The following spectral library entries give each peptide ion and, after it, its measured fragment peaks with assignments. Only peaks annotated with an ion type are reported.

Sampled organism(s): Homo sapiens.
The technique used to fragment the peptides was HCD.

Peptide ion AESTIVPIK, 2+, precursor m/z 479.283
129.102 [125] y(1)-H2O
130.086 [113] y(1)-NH3
147.113 [256] y(1)
171.076 [41] ST-H2O internal
173.092 [757] a(2)
183.149 [171] PI-CO internal
187.144 [22] TI-CO internal
189.087 [30] ST internal
197.128 [36] VP internal
201.087 [430] b(2)
211.144 [122] PI internal
215.139 [25] TI internal
260.196 [57] y(2)
270.109 [34] b(3)-H2O
284.160 [164] STI-H2O internal
288.118 [30] b(3)
302.170 [66] STI internal
310.213 [21] IVP internal
339.239 [50] y(3)-H2O
357.249 [999] y(3)
371.153 [27] b(4)-H2O
401.239 [25] STIV internal
438.307 [20] y(4)-H2O
456.318 [248] y(4)
569.402 [110] y(5)
670.449 [80] y(6)
739.470 [22] y(7)-H2O
757.480 [356] y(7)
Match confidence: 99%

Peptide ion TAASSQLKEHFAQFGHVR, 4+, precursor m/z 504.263
143.082 [53] AA internal
145.098 [999] a(2)
159.077 [126] AS internal
173.093 [448] b(2)
175.119 [250] y(1)
195.088 [165] GH internal
216.098 [159] SQ internal
226.119 [121] b(3)-H2O
240.134 [49] KE-H2O internal
258.146 [68] KE internal
267.109 [174] EH internal
274.188 [63] y(2)
342.157 [175] FGH internal
411.248 [59] y(3)
414.177 [50] EHF internal
441.226 [58] FGHV internal
468.270 [502] y(4)
481.257 [61] y(8)^2
549.779 [99] y(9)^2
550.283 [133] y(9)^2 M+1
615.339 [673] y(5)
678.351 [135] y(11)^2
726.377 [244] y(6)-NH3
734.890 [126] y(12)^2
735.394 [175] y(12)^2 M+1
743.397 [507] y(6)
790.406 [101] y(13)-NH3^2
797.413 [60] y(7)-NH3
814.432 [771] y(7)
842.453 [116] y(14)^2
961.503 [449] y(8)
1098.565 [226] y(9)
1227.600 [183] y(10)
Match confidence: 99%